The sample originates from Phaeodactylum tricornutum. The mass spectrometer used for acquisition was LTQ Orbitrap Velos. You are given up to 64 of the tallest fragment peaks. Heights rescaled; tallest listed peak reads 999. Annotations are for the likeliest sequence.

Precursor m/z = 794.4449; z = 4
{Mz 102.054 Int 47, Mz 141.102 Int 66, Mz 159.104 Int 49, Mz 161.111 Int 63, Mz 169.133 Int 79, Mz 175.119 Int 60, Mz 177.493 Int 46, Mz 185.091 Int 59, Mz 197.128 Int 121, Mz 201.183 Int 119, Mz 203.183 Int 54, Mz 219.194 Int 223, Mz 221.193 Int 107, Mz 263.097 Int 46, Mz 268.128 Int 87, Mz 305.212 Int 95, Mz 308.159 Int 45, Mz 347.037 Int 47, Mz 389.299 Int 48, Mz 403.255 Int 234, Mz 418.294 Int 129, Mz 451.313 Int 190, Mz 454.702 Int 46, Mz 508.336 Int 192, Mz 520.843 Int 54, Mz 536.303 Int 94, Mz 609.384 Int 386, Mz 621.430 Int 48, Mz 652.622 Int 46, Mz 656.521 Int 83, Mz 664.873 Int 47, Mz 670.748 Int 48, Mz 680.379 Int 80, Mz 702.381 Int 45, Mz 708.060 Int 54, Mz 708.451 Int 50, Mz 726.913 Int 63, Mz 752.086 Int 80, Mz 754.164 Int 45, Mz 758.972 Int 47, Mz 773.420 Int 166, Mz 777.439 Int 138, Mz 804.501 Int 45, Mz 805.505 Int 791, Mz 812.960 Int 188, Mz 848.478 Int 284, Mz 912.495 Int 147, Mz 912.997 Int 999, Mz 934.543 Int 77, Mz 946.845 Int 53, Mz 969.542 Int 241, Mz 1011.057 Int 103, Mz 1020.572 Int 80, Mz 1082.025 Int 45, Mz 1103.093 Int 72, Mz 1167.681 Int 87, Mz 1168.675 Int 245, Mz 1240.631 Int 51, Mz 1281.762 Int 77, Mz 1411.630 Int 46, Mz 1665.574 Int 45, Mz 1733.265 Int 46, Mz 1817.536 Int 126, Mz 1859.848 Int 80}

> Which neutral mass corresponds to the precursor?
3173.750 Da, obtained as 4 × (m/z − 1.00728).

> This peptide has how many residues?
Length: 22 residues.

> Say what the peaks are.
- 451.313: y1
- 508.336: y2
- 609.384: y3
- 708.451: y4
- 805.505: y5
- 403.255: y5 2+
- 934.543: y6
- 520.843: b4 2+
- 726.913: b8 2+
- 777.439: b9 2+
- 812.960: b10 2+
- 848.478: b11 2+
- 912.997: b12 2+
- 969.542: b13 2+
- 1011.057: b14-H2O 2+
- 169.133: internal PV-CO
- 197.128: internal PV
- 102.054: immonium E
- 305.212: intact tag

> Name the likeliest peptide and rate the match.
  [iTRAQ8plex]-VGK[iTRAQ8plex]FGPEETAAEITTTEPVTGK[iTRAQ8plex] | 99%

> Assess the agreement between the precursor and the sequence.
The m/z calculates to 794.4470, so the error is -2.6 ppm.

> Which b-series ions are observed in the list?
b4, b8, b9, b10, b11, b12 and b13.

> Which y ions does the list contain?
y1, y2, y3, y4, y5 and y6.